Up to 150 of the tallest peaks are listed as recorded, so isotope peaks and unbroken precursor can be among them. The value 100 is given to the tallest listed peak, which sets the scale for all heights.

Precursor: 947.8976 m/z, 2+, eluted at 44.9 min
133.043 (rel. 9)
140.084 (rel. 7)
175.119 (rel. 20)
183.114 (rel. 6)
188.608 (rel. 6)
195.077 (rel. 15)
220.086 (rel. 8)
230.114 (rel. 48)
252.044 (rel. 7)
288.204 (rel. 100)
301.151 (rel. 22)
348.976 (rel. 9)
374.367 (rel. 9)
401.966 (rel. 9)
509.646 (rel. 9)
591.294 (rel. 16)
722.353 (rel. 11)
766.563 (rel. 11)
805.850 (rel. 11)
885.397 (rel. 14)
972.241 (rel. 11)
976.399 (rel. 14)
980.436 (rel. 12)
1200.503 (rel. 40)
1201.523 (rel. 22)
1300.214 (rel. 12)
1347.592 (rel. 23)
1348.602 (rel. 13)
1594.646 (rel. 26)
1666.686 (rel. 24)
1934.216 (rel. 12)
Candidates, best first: {"TQASC(+57.02)FSNNYMMGDLR": 0.99}
Calculated mass: 1893.7808 Da; Precursor error: -0.1 ppm; Backbone bonds with an ion: 7 of 15; Protein's organism: Mus musculus; Observed mass: 1893.781 Da; Order not shown by the fragments: T1-Q2, S4-C5, F6-N9, Y10-M11, M12-D14
Interpreted peaks: y1 175.119; y2 288.204; y5 591.294; y7 885.397; y11 1347.592; y13 1594.646; b2 230.114; b3 301.151; Imm-C(cam) 133.043; y11 isotope 1348.602

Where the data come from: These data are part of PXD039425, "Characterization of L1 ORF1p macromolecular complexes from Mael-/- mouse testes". In terms of species, the sample is from Mus musculus. The sample: strain: C57BL/6; material: testis extract; genotype: Mael knockout; time: 3 months of age; treatment: anti-ORF1p immunoprecipitation; rnase treatment: none. Protein cleavage by trypsin. Acquired on Q Exactive with HCD.